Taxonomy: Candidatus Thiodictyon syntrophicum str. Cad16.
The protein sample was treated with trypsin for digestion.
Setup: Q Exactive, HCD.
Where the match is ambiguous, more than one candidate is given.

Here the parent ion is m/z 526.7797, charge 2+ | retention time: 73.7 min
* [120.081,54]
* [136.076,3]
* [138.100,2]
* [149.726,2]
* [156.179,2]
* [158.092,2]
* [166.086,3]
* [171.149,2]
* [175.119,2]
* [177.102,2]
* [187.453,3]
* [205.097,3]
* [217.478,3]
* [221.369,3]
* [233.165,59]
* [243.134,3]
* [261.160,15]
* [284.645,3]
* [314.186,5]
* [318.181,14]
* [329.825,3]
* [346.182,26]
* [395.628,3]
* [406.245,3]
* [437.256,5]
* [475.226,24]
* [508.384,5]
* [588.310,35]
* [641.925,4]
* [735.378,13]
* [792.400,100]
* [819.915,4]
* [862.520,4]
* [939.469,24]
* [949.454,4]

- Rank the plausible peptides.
  * LFGFLEGGGR 0.99

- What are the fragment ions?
  792.40 -> y8, 233.17 -> a2, 120.08 -> imm. F, 588.31 -> y6, 346.18 -> y4, 475.23 -> y5, 939.47 -> y9, 261.16 -> b2, 318.18 -> b3, 735.38 -> y7, 205.10 -> internal-FG, 243.13 -> internal-LE, 177.10 -> internal-FG-CO, 175.12 -> y1, 158.09 -> y1-NH3

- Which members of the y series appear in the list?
  y1, y4, y5, y6, y7, y8 and y9.

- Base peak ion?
  The identity of the m/z 792.400 peak is y8: the last 8 residues (GFLEGGGR), charge 1+.

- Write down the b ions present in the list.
  b2 and b3.